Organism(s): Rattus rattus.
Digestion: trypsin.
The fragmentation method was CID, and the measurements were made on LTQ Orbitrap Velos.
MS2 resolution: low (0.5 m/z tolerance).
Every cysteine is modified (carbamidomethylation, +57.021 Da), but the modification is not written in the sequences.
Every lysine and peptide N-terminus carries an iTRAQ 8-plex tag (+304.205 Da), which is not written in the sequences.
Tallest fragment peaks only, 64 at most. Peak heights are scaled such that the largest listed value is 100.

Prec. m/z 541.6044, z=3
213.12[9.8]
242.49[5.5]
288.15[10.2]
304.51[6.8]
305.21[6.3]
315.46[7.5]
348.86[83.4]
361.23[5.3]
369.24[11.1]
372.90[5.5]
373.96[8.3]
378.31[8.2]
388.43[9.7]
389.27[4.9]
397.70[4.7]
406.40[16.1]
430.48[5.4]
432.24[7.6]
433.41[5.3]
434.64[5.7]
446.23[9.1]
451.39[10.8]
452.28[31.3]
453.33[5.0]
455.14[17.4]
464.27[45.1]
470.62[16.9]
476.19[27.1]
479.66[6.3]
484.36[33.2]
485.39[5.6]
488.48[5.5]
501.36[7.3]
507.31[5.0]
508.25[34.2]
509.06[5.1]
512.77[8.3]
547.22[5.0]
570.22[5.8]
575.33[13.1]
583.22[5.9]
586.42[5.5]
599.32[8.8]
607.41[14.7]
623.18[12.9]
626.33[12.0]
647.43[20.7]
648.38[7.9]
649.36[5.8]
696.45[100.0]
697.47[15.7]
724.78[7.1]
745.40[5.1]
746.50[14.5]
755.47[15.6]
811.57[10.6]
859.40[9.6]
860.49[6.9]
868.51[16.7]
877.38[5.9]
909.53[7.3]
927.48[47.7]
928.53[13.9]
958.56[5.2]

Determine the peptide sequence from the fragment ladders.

The 3+ precursor at m/z 541.6044 corresponds to a neutral mass of 1621.791 Da.

y series, reading in from the C-terminus, initial value water plus a proton (19.018):
y2 288.15: +269.13 = a gap that fits L/I + R (order open)
y4 484.36: +196.21 = a gap that fits P + V (order open)
y5 599.32: +114.96 = D
y6 696.45: +97.13 = P
y7 811.57: +115.12 = D
y8 868.51: +56.94 = G
From the final y ion to the whole peptide (MH+): 754.29 = a gap (residues unknown)

Starting from a proton (1.007), the b series reads from the N-terminus:
b1 452.28: +451.27 = possibly F, or M(+15.99), after taking off the terminal +304.21
b3 626.33: +174.05 = possibly S + S
b4 755.47: +129.14 = E
b6 927.48: +172.01 = a gap that fits A + T, or D + G (order open)

Together the steps give [451.27][174.05]EGDPD[196.21][269.13], with each open stretch written as its mass.

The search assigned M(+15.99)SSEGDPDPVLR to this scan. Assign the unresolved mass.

Gap 451.27 -> (+304.21)-M(+15.99) (451.241)
Gap 174.05 -> SS (174.064)
Gap 196.21 -> PV (196.121)
Gap 269.13 -> LR (269.185)
Whole peptide: calculated 1621.792 Da, measured 1621.791.

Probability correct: 99%
Matched peaks: y2 (288.15), y6 2+ (348.86), b4 2+ (378.31), y7 2+ (406.40), b1 (452.28), b1 13C (453.33), b6 2+ (464.27), y4 (484.36), y4 13C (485.39), b7 2+ (512.77), y11 2+ (586.42), y5 (599.32), b3 (626.33), y6 (696.45), y6 13C (697.47), b4 (755.47), y7 (811.57), y8 (868.51), b6 (927.48), b6 13C (928.53)